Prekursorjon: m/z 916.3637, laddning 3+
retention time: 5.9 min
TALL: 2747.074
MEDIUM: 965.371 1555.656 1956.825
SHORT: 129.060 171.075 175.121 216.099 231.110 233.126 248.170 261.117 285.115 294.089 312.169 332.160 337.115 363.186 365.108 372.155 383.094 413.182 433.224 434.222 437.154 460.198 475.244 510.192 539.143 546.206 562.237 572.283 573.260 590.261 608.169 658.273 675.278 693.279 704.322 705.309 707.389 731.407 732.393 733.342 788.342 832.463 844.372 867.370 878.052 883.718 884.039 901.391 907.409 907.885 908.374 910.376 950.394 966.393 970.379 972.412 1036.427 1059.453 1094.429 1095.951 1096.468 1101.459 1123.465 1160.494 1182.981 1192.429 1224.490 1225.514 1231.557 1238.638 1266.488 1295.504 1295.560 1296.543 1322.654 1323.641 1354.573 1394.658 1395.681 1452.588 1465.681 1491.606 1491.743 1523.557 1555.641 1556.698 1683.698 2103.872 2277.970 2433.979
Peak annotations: 175.121 is y1, 475.244 is y3, 590.261 is y4, 704.322 is y5, 908.374 is y7, 965.371 is y8, 1036.427 is y9, 1123.465 is y10, 562.237 is y10^2, 1224.490 is y11, 1295.560 is y12, 1555.656 is y14, 1683.698 is y16, 950.394 is y18^2, 1956.825 is y19, 2103.872 is y20, 1095.951 is y21^2, 2277.970 is y22, 1182.981 is y23^2, 1266.488 is y24^2, 216.099 is b2, 383.094 is b3, 1192.429 is b12, 1523.557 is b15, 844.372 is y7-64, 901.391 is y8-64, 1059.453 is y10-64, 970.379 is y19-17^2, 2433.979 is y24-98, 285.115 is b3-98, 372.155 is b4-98, 539.143 is b5-18, 546.206 is b6-98, 693.279 is b7-98, 966.393 is b10-98, 1094.429 is b12-98, 1354.573 is b14-98, 883.718 is parent-98^3, 2747.074 is parent, 332.160 is APY internal
Call: TNS[+79.9663]SSSFGSEGAPYATSAGGM[+15.9949]NDYHR (0.90)
Mods: phosphorylation on S3 and oxidation on M21
Molecular formula: C109H160N33O47PS
Intensity explained: 65%
Backbone bonds with an ion: 19 of 25
Order not shown by the fragments: T1-N2, S9-E10, G11-A12, P13-Y14, G20-M21, Y24-H25

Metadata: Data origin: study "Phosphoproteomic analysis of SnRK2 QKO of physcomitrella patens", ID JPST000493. Experimental condition: organism: Physcomitrella patens. Proteins were digested with trypsin. Spectrometer: TripleTOF 5600.